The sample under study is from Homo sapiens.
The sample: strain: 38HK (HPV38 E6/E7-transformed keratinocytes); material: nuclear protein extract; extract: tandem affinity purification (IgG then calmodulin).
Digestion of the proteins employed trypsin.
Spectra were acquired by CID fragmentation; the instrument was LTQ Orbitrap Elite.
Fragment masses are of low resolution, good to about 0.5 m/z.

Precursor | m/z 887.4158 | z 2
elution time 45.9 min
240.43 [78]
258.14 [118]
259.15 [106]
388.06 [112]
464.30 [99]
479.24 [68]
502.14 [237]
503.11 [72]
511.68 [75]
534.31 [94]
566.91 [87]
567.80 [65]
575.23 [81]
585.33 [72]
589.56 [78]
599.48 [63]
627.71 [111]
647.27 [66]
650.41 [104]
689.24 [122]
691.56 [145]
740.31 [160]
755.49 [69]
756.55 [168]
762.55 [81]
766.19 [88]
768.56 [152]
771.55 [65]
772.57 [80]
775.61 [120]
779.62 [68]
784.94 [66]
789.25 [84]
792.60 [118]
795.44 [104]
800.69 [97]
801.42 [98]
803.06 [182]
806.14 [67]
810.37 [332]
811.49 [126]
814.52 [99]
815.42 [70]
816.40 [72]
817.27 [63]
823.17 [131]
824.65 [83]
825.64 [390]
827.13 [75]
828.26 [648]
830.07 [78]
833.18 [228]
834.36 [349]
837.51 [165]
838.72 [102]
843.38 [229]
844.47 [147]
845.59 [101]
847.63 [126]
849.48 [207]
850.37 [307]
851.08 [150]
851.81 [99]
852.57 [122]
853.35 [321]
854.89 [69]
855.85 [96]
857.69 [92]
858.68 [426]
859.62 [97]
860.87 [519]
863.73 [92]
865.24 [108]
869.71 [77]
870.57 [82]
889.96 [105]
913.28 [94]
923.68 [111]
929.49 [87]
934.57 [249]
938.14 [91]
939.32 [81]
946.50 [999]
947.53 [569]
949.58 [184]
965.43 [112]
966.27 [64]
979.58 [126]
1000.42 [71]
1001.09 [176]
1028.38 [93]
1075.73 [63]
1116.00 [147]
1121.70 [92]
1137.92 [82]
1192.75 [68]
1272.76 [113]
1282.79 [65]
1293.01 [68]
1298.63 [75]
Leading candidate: (+57.02)-SVEEPTQPGGTGLSDSR - 0.80
Precursor neutral mass: 1772.817 Da
Annotation:
464.30: y4
502.14: b4
503.11: b4 isotope
810.37: b7-H2O
811.49: b7-H2O isotope
828.26: b7
849.48: y9
946.50: y10
947.53: y10 isotope
965.43: b9-NH3
966.27: b9-NH3 isotope
1272.76: y13